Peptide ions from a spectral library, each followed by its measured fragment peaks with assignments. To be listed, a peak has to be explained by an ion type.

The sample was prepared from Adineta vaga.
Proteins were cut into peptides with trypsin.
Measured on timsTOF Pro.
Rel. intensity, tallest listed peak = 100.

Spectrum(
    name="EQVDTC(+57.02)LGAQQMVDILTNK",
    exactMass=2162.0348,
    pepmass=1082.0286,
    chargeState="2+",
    peak_list=[(339.17, 19, "b3-H2O"), (357.17, 14, "b3"), (362.21, 54, "y3"), (472.20, 17, "b4"), (475.29, 100, "y4"), (555.24, 58, "b5-H2O"), (573.25, 60, "b5"), (588.37, 12, "y5"), (703.40, 82, "y6"), (715.27, 54, "b6-H2O"), (733.28, 49, "b6"), (802.47, 34, "y7"), (828.36, 20, "b7-H2O"), (846.36, 93, "b7"), (886.36, 15, "b8-NH3"), (933.51, 35, "y8"), (953.47, 26, "y17++"), (953.98, 42, "y17++ iso1"), (974.42, 31, "b9"), (1061.56, 48, "y9"), (1073.02, 59, "p-H2O++"), (1102.48, 11, "b10"), (1189.63, 39, "y10"), (1230.55, 12, "b11"), (1231.55, 12, "b11 iso1"), (1260.67, 14, "y11"), (1261.68, 17, "y11 iso1"), (1317.68, 92, "y12")]
)
Confidence in the match: 99%

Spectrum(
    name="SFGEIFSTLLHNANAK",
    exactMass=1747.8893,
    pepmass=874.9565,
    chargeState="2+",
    peak_list=[(403.16, 20, "b4-H2O"), (421.18, 28, "b4"), (440.75, 20, "y8++"), (517.27, 28, "y5"), (534.26, 54, "b5"), (608.33, 16, "y11++"), (637.31, 24, "y6-NH3"), (654.33, 100, "y6"), (663.30, 16, "b6-H2O"), (664.87, 22, "y12++"), (700.84, 28, "b13-NH3++"), (767.41, 60, "y7"), (831.43, 19, "y15++"), (831.94, 35, "y15++ iso1"), (865.95, 21, "p-H2O++"), (880.50, 42, "y8"), (981.54, 29, "y9"), (1068.58, 45, "y10")]
)
Confidence in the match: 99%